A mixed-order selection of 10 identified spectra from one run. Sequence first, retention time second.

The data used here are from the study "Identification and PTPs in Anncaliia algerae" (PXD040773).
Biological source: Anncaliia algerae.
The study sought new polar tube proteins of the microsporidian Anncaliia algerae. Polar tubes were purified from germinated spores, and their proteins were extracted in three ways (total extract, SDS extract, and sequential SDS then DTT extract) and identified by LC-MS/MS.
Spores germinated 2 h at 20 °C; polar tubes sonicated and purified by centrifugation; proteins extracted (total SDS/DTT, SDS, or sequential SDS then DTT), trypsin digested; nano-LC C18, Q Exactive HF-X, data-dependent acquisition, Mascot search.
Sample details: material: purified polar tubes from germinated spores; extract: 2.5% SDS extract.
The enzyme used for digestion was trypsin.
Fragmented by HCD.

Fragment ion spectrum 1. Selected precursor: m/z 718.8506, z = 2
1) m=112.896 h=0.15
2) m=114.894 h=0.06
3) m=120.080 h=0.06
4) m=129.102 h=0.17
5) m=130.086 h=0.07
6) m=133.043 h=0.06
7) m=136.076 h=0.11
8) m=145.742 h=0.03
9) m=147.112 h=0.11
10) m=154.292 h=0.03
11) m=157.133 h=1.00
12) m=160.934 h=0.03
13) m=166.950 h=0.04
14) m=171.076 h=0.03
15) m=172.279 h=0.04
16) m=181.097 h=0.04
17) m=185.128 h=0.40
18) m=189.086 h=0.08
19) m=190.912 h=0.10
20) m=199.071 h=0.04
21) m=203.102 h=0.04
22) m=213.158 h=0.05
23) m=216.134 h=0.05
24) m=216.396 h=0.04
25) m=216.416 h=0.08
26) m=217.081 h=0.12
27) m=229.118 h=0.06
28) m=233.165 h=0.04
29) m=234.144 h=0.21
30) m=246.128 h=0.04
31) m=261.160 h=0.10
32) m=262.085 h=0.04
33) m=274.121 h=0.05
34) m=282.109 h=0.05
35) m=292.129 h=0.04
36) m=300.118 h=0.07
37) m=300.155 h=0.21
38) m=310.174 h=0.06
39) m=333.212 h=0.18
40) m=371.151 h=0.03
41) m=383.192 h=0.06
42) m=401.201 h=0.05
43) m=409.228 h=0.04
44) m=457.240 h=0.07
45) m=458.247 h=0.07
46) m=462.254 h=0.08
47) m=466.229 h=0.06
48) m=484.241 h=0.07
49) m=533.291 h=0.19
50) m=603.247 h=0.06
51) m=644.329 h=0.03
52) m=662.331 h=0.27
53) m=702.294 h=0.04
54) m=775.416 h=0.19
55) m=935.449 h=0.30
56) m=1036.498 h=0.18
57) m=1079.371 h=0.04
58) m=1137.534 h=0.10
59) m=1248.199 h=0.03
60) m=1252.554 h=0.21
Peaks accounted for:
y1-H2O+ 129.10
y1-NH3+ 130.09
immonium C(cam) 133.04
y1+ 147.11
a2+ 157.13
b2+ 185.13
DT-CO internal 189.09
DT-H2O internal 199.07
TT internal 203.10
y2-H2O+ 216.13
DT internal 217.08
LD internal 229.12
y2+ 234.14
C(+57.02)I-CO internal 246.13
TC(+57.02) internal 262.09
C(+57.02)I internal 274.12
b3+ 300.16
y3+ 333.21
b4-H2O+ 383.19
b4+ 401.20
y4+ 462.25
b5-H2O+ 484.24
y5+ 533.29
y6-H2O+ 644.33
y6+ 662.33
y7+ 775.42
y8+ 935.45
y9+ 1036.50
y10+ 1137.53
y11+ 1252.55
Best candidate: ALDTTC(+57.02)IEAEVSK
P(correct): 99%
Retention time: 25.6 min

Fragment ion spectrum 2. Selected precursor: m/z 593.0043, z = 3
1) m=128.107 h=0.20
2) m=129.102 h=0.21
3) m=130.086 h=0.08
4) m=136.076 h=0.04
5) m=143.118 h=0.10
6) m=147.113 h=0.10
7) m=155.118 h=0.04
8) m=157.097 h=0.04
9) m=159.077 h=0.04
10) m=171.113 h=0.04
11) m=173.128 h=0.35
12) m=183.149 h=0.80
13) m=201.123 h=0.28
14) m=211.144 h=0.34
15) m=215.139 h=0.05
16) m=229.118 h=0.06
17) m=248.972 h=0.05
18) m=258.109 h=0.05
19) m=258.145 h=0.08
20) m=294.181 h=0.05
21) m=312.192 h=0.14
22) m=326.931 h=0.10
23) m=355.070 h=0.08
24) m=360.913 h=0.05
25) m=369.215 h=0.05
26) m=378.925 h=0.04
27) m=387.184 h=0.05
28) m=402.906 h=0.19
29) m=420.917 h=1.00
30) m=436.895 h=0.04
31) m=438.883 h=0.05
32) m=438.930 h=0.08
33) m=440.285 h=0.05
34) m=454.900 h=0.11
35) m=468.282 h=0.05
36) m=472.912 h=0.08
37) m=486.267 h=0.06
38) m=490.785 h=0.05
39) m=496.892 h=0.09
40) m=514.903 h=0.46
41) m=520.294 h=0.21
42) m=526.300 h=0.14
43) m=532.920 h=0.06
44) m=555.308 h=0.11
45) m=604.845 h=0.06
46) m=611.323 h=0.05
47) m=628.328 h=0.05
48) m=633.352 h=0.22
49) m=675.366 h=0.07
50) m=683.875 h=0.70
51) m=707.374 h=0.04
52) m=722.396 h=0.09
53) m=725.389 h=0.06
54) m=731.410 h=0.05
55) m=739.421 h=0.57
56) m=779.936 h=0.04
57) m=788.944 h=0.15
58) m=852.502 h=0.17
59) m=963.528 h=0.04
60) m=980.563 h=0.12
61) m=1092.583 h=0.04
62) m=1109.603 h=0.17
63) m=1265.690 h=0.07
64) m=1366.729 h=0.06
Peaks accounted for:
y1-H2O+ 129.10
y1-NH3+ 130.09
y1+ 147.11
GV internal 157.10
TG internal 159.08
a2+ 173.13
PL-CO internal 183.15
b2+ 201.12
PL internal 211.14
LT internal 215.14
VE internal 229.12
EQ internal 258.11
y2-NH3+ 258.15
TPL-H2O internal 294.18
TPL internal 312.19
PLTG internal 369.22
TGVE internal 387.18
PLTGV internal 468.28
y4+ 486.27
y8++ 490.79
y14+++ 526.30
y9++ 555.31
y10++ 604.85
y11++ 633.35
y12-NH3++ 675.37
y12++ 683.88
y6-NH3+ 722.40
y13-H2O++ 731.41
y6+ 739.42
y14-H2O++ 779.94
y14++ 788.94
y7+ 852.50
y8-NH3+ 963.53
y8+ 980.56
y9-NH3+ 1092.58
y9+ 1109.60
y11+ 1265.69
Best candidate: VTPLTGVEQLPRPNQK
P(correct): 99%
Retention time: 22.1 min

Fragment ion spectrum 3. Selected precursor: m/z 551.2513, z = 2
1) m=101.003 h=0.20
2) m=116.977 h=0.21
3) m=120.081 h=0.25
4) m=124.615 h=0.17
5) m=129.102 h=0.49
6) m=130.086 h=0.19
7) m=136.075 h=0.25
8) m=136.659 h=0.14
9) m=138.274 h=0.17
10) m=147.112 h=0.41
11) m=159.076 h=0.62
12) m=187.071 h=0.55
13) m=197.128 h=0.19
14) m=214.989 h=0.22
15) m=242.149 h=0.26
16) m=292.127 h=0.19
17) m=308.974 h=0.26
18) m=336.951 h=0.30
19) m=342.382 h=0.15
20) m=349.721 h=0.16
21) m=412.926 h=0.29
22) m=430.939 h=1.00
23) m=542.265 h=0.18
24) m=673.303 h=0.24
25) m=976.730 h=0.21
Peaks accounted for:
y1-H2O+ 129.10
y1-NH3+ 130.09
immonium Y 136.08
y1+ 147.11
a2+ 159.08
b2+ 187.07
y4+ 542.27
y5+ 673.30
Best candidate: DAELMMTYK
P(correct): 99%
Retention time: 31.6 min

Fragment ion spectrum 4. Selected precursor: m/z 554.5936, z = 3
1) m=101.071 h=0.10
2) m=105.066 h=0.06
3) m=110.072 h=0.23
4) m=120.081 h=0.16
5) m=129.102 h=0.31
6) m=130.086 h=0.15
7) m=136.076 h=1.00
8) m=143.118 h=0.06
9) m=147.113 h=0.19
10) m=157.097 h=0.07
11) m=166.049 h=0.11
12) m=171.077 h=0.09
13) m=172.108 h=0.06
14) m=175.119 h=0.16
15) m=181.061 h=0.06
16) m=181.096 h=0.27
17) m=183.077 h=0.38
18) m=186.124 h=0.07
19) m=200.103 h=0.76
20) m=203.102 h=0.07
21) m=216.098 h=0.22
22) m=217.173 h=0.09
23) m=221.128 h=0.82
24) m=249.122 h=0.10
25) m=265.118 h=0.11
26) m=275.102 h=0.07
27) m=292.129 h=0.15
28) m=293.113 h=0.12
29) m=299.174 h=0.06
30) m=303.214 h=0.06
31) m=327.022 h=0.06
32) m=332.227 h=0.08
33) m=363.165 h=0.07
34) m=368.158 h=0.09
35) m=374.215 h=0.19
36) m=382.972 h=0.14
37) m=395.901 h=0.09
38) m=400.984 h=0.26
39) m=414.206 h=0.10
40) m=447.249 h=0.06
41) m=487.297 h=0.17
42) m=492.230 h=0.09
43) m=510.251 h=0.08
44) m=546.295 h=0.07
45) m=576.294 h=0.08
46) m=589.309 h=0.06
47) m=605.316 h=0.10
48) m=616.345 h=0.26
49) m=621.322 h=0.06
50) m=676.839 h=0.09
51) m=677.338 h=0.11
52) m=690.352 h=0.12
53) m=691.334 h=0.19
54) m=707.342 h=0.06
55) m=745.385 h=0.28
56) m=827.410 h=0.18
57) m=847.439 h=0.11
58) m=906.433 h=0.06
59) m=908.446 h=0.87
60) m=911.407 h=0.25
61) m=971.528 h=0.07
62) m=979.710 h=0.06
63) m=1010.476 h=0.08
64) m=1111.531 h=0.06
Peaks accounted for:
immonium Q 101.07
immonium F 120.08
y1-H2O+ 129.10
y1-NH3+ 130.09
immonium Y 136.08
y1+ 147.11
a2+ 221.13
b2+ 249.12
y3+ 332.23
FSQ internal 363.17
y4+ 447.25
y5+ 576.29
y6+ 691.33
y13++ 707.34
y8+ 911.41
y9+ 1010.48
y10+ 1111.53
Best candidate: TFSQSTVGYDEDGKK
P(correct): 99%
Retention time: 13.3 min

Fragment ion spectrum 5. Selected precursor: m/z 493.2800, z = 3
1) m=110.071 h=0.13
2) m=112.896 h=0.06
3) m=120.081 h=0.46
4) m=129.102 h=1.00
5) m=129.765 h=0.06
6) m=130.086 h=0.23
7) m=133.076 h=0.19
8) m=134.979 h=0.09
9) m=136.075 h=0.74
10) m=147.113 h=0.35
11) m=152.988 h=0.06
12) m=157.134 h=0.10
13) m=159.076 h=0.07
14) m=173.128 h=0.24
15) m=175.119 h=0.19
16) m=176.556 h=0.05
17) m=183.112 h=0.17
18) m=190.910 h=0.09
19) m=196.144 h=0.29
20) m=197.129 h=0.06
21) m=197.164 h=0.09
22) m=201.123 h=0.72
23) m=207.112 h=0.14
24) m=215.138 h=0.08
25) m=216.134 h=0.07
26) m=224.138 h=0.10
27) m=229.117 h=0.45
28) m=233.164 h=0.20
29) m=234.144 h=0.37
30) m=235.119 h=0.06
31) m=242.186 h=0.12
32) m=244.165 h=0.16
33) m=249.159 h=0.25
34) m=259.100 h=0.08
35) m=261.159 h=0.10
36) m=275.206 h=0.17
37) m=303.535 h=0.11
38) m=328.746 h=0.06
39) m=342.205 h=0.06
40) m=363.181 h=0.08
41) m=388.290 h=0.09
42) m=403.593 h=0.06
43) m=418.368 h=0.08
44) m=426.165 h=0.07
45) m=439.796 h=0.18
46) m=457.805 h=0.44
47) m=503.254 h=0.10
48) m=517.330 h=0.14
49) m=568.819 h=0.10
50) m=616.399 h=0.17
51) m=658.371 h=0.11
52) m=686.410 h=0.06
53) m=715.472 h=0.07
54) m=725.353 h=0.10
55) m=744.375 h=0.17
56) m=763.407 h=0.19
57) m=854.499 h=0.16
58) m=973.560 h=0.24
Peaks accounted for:
y1-H2O+ 129.10
y1-NH3+ 130.09
immonium Y 136.08
y1+ 147.11
a2+ 201.12
b2+ 229.12
y2+ 275.21
b3+ 342.21
y3+ 388.29
y4+ 517.33
y10++ 568.82
y5+ 616.40
y6+ 715.47
y9+ 973.56
Best candidate: IDLYGSNVVEIKK
P(correct): 99%
Retention time: 25.4 min

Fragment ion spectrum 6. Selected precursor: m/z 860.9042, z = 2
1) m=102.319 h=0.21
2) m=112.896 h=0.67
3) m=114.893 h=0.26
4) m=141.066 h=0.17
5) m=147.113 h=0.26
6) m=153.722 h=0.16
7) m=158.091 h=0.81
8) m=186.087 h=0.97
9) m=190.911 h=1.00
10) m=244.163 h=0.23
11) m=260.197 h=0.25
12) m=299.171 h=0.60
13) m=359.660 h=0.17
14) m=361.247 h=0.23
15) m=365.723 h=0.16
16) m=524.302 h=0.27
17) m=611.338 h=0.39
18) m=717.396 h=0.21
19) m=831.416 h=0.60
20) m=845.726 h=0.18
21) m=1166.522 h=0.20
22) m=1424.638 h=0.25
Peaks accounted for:
y1+ 147.11
a2+ 158.09
b2+ 186.09
y2+ 260.20
b3+ 299.17
y3+ 361.25
y4+ 524.30
y5+ 611.34
y7+ 831.42
Best candidate: NAINGC(+57.02)M(+15.99)IGYSYTLK
P(correct): 99%
Retention time: 25.5 min

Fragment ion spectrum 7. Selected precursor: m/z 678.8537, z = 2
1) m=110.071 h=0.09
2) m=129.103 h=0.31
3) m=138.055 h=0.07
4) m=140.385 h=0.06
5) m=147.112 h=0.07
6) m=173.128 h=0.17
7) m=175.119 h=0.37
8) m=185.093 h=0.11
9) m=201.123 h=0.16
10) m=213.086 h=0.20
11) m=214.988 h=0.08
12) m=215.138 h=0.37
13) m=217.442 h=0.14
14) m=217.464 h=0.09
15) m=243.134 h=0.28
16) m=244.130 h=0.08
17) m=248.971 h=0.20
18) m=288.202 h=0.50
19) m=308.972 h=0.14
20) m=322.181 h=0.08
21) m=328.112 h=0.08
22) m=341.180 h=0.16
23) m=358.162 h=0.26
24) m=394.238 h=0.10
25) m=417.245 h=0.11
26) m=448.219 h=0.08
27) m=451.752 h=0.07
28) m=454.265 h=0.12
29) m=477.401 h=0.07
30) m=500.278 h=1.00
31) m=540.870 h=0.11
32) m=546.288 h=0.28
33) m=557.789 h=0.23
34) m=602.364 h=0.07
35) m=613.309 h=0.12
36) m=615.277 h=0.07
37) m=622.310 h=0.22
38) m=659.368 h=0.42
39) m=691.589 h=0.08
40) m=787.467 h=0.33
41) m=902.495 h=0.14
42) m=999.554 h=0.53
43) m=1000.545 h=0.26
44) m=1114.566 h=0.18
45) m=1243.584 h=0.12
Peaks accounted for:
y1+ 175.12
DP-CO internal 185.09
DP internal 213.09
a2+ 215.14
b2+ 243.13
DK internal 244.13
y2+ 288.20
DPD internal 328.11
PDK internal 341.18
b3+ 358.16
y6++ 394.24
y3+ 417.25
y7++ 451.75
PDKL internal 454.27
y8++ 500.28
y4+ 546.29
y9++ 557.79
y10-H2O++ 613.31
y10++ 622.31
y5+ 659.37
y6+ 787.47
y7+ 902.50
y8+ 999.55
y9+ 1114.57
Best candidate: IEDPDKLEEIR
P(correct): 99%
Retention time: 19.7 min

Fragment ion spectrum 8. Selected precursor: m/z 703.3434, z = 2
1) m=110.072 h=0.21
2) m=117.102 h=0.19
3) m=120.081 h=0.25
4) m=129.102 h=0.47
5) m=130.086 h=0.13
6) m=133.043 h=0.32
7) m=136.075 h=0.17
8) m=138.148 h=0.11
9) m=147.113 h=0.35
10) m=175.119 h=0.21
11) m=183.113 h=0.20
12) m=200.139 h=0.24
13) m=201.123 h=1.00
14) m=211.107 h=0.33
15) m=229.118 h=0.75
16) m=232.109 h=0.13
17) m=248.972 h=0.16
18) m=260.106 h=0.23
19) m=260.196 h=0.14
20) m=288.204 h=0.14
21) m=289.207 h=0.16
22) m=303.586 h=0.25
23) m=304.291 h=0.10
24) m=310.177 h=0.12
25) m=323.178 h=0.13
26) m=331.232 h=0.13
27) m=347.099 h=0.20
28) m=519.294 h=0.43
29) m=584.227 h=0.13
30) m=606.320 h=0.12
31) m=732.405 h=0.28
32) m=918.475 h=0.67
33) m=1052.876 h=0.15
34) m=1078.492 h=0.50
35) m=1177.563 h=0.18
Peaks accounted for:
y1-H2O+ 129.10
y1-NH3+ 130.09
immonium C(cam) 133.04
y1+ 147.11
a2+ 201.12
b2-H2O+ 211.11
b2+ 229.12
VC(+57.02)-CO internal 232.11
VC(+57.02) internal 260.11
y2+ 260.20
b3-H2O+ 310.18
y3+ 331.23
C(+57.02)GE internal 347.10
y5+ 519.29
y7+ 732.41
y9+ 918.48
y10+ 1078.49
y11+ 1177.56
Best candidate: EVVC(+57.02)GENVGMALK
P(correct): 99%
Retention time: 23.1 min

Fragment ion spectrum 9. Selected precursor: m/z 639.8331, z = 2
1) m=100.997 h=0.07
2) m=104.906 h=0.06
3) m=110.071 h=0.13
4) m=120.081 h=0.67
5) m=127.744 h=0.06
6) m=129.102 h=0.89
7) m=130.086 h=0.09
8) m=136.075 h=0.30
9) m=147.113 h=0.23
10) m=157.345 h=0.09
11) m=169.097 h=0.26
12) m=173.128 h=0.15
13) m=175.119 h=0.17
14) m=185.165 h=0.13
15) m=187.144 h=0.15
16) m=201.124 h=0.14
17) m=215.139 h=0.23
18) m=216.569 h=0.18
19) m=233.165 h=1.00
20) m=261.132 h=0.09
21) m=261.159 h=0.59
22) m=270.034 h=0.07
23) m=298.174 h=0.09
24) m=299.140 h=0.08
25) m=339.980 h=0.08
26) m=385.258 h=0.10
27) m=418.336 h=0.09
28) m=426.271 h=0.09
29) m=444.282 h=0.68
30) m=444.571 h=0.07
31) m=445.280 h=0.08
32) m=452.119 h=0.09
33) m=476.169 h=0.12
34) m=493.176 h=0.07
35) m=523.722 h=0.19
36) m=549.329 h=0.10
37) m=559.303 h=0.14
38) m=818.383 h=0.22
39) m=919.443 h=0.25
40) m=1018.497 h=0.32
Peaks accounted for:
immonium F 120.08
y1-H2O+ 129.10
y1-NH3+ 130.09
y1+ 147.11
VT-CO internal 173.13
VT internal 201.12
a2+ 233.17
b2+ 261.16
PSI internal 298.17
y4-H2O+ 426.27
y4+ 444.28
y5+ 559.30
y8+ 818.38
y9+ 919.44
y10+ 1018.50
Best candidate: FIVTGSDDPSIK
P(correct): 99%
Retention time: 24.0 min

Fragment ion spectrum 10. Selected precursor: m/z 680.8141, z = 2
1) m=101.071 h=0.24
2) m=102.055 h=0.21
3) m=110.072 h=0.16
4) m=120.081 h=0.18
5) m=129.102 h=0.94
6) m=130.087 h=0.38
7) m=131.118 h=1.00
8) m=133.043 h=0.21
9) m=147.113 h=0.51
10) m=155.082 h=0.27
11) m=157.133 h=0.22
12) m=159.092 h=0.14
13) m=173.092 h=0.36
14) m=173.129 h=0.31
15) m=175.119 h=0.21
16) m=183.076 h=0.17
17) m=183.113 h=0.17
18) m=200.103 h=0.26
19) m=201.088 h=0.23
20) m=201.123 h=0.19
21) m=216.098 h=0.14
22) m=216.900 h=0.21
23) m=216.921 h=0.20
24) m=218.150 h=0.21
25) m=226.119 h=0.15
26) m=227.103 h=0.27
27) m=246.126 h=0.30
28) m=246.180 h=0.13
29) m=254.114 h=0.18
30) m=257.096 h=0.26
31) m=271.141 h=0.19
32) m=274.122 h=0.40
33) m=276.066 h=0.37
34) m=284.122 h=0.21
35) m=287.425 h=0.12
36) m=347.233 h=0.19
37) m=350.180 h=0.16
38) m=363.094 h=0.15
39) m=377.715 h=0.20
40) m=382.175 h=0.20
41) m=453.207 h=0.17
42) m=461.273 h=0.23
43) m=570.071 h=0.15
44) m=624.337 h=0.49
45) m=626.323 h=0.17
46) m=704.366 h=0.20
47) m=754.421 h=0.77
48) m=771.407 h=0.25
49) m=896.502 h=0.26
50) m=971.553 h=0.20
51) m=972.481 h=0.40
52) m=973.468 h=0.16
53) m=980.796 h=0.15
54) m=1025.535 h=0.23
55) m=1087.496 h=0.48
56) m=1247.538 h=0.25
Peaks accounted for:
immonium F 120.08
y1-H2O+ 129.10
y1-NH3+ 130.09
immonium C(cam) 133.04
y1+ 147.11
a2+ 246.13
y2+ 246.18
b2+ 274.12
y3+ 347.23
y4+ 461.27
y5+ 624.34
y6+ 771.41
y8+ 972.48
y9+ 1087.50
y10+ 1247.54
Best candidate: LC(+57.02)DSNFYNTVK
P(correct): 99%
Retention time: 20.2 min